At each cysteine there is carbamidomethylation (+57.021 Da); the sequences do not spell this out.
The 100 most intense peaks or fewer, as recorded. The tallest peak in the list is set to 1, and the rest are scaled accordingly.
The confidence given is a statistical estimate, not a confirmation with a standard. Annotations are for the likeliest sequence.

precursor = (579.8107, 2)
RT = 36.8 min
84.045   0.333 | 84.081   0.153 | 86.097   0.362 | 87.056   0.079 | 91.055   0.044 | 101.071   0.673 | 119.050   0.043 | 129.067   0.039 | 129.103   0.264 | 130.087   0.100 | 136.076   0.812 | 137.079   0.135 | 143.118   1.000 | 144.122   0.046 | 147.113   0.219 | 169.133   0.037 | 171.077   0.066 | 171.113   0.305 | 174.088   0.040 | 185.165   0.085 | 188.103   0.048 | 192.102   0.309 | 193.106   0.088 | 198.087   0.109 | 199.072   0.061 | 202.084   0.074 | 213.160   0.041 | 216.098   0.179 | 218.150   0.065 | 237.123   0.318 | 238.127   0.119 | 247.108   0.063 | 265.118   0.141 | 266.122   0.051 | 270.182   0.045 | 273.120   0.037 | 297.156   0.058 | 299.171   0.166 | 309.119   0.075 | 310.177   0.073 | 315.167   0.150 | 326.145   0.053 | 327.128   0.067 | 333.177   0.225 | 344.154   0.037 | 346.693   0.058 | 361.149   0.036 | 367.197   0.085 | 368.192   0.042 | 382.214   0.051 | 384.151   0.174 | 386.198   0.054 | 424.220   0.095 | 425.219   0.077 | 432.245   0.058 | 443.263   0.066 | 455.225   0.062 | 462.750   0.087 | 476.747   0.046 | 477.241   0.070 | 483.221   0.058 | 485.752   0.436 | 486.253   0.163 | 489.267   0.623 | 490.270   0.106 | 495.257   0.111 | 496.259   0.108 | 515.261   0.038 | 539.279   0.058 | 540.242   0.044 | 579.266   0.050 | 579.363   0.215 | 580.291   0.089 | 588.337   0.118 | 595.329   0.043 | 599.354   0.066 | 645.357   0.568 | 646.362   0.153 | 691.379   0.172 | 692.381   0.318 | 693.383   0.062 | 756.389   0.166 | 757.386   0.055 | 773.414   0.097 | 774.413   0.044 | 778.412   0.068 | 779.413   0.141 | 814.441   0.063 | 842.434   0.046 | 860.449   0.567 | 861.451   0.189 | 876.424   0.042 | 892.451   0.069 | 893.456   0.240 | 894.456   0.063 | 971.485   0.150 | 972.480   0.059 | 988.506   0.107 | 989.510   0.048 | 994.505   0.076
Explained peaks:
  147.11 y1 +K
  218.15 y2 +A
  333.18 y3 +S(fo)
  432.25 y4 +V
  489.27 y5 +G
  588.34 y6 +V
  645.36 y7 +G
  773.41 y8 +Q
  860.45 y9 +S
  988.51 y10 +Q
  171.11 b2 +GI
  299.17 b3 +Q
  129.10 y1-H2O
  130.09 y1-NH3
  315.17 y3-H2O
  756.39 y8-NH3
  842.43 y9-H2O
  971.49 y10-NH3
  485.75 y10-H2O 2+
  368.19 b4-H2O
  994.51 b11-H2O
  143.12 a2
  188.10 int QS-CO
  198.09 int QS-H2O
  216.10 int QS
  273.12 int SQG
  326.15 int QSQ-H2O
  344.15 int QSQ
  84.05 imm. Q-NH3
  84.08 imm. K-NH3
  86.10 imm. L/I
  101.07 imm. Q
  144.12 a2 M+1
  486.25 y10-H2O 2+ M+1
  490.27 y5 M+1
  646.36 y7 M+1
  757.39 y8-NH3 M+1
  774.41 y8 M+1
  861.45 y9 M+1
  989.51 y10 M+1
Call: GIQSQGVGVS(fo)AK
Est. probability: 90%
Precursor mass error: +2.4 ppm
Backbone bonds with an ion: 10 of 11
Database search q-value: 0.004
From protein: Exo-1,4-beta glucosidase (PBR_0352, D8DY03)
Position in protein: 184-195
Order not shown by the fragments: G1-I2

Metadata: Sample from Segatella baroniae B14. The sample: strain: B14; material: cells; medium: M2-B. For digestion, trypsin was used. The instrument was Q Exactive HF, and the fragmentation method was HCD.